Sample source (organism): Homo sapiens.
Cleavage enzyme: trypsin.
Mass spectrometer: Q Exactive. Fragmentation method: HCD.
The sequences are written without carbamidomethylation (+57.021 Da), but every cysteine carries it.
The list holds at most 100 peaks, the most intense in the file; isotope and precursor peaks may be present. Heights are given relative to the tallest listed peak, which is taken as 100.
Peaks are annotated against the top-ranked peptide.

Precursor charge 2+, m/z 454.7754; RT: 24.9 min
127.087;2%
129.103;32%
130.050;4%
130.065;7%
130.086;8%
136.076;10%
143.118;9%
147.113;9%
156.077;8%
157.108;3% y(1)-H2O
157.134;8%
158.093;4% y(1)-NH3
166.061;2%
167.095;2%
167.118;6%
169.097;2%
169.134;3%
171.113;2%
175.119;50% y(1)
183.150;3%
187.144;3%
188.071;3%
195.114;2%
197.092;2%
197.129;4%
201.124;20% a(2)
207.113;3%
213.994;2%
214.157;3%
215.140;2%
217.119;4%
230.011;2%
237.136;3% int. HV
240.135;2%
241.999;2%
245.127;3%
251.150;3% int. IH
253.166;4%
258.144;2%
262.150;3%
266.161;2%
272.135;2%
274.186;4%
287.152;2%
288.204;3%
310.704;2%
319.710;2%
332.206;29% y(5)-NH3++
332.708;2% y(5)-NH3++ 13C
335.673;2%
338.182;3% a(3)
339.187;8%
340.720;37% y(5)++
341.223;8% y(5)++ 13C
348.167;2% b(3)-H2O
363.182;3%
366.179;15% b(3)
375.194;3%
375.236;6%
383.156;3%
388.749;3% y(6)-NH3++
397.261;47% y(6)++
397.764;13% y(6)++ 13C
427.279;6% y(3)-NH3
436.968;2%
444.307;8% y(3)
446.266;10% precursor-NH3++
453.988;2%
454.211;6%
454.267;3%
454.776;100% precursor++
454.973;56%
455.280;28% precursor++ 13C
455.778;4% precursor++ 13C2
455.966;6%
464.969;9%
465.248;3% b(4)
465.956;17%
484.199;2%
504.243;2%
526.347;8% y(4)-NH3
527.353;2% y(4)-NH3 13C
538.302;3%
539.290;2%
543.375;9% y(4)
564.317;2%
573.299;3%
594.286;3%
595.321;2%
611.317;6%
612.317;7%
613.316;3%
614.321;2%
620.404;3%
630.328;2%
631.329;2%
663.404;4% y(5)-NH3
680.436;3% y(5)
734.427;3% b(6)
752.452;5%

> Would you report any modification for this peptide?
Yes. The peptide carries the following: deamidation on N1.

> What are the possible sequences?
N[+0.9840]IHVIRR (prob. 98%)

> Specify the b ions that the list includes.
b3, b4 and b6.

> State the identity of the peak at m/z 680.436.
mz=680.436; ion=y(5); description=the last 5 residues (HVIRR), charge 1+

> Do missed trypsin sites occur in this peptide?
The missed-cleavage count is 1, with no cut after R6.